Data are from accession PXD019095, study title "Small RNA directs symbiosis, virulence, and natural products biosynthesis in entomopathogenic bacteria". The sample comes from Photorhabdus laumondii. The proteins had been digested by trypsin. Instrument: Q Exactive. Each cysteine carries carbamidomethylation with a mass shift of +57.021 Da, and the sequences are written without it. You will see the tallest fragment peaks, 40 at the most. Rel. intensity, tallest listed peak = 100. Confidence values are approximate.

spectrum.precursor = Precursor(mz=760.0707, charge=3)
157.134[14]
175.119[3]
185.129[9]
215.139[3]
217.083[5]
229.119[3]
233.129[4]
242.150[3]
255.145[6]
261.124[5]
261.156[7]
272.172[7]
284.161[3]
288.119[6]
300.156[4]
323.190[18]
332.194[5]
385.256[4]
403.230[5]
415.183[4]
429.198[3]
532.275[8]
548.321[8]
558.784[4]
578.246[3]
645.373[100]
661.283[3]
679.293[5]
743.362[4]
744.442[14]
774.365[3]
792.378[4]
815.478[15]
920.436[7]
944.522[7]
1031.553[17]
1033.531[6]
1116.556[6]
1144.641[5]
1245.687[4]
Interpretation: ALDDYTLQLTLSEAVPYLPR (99%)
Elemental formula: C104H164N24O33 | Bond coverage: 18 of 19 | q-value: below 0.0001 | Species: Photorhabdus laumondii | Neutral mass: 2277.190 Da
Fragment annotation: 645.37: y5, 323.19: y5++, 1031.55: y9, 815.48: y7, 744.44: y6, 157.13: a2, 185.13: b2, 548.32: y4, 272.17: y2, 944.52: y8, 920.44: b8, 1033.53: b9, 1116.56: b10-H2O, 288.12: internal-SEA, 255.15: y2-NH3, 679.29: b6, 1144.64: y10, 261.12: internal-PY, 217.08: internal-SE, 385.26: y3, 300.16: b3, 792.38: b7, 233.13: internal-PY-CO, 1245.69: y11, 415.18: b4, 578.25: b5, 175.12: y1, 661.28: b6-H2O, 774.37: b7-H2O, 242.15: internal-LQ, 229.12: internal-LD, 215.14: internal-TL